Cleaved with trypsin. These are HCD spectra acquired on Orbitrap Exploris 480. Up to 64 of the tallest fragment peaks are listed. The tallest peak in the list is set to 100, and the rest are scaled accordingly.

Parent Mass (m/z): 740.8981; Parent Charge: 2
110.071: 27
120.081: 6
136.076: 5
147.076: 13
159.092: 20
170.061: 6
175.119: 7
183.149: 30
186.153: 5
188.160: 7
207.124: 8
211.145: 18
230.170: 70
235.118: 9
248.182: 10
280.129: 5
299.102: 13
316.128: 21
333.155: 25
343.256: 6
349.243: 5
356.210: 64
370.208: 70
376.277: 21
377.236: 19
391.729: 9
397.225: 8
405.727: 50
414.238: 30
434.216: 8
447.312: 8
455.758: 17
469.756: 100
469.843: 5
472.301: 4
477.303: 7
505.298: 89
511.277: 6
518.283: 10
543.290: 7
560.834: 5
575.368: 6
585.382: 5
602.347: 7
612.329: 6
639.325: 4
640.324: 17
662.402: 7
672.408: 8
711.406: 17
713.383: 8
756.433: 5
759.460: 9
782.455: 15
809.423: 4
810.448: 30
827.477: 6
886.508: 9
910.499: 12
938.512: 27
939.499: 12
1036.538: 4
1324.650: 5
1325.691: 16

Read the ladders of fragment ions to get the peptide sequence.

The precursor at m/z 740.8981, charge 2+, has a neutral mass of 1479.782 Da.

Reading from the C-terminal end, the y series starts at water plus a proton (19.018):
y1 147.076: +128.058 = Q
y2 333.155: +186.079 = W
y4 543.290: +210.135 = a gap consistent with L/I + P
Interval from the last y ion to the full peptide (MH+): 937.50 = a gap, not read here

b ladder, read from the N-terminal end, beginning with a proton (1.007):
b1 377.236: +376.229 = F with the terminal +229.16
b2 505.298: +128.062 = Q
b3 602.347: +97.049 = P
b5 810.448: +208.101 = a gap consistent with A + H
b6 938.512: +128.064 = Q

Result: [+229.1629]-FQP{208.101}Q{210.135}WQ, incomplete where a mass is shown.

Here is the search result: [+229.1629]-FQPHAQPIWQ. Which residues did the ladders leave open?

- HA: calculated 208.096, observed 208.101
- PI: calculated 210.137, observed 210.135
Peptide mass: 1479.783 Da (calculated).

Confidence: 0.99
Ions assigned:
y1 147.076
y2 333.155
y4 543.290
b1 377.236
b2 505.298
b3 602.347
b5 810.448
b5++ 405.727
b6 938.512
b6++ 469.756
b7++ 518.283
y2-NH3 316.128
a1 349.243
a2 477.303
a5 782.455
int(PI-CO) 183.149
int(PH-CO) 207.124
int(PI) 211.145
int(PH) 235.118
int(PIW) 397.225
int(QPHA) 434.216
imm. H 110.071
imm. F 120.081
imm. W 159.092
intact tag 230.170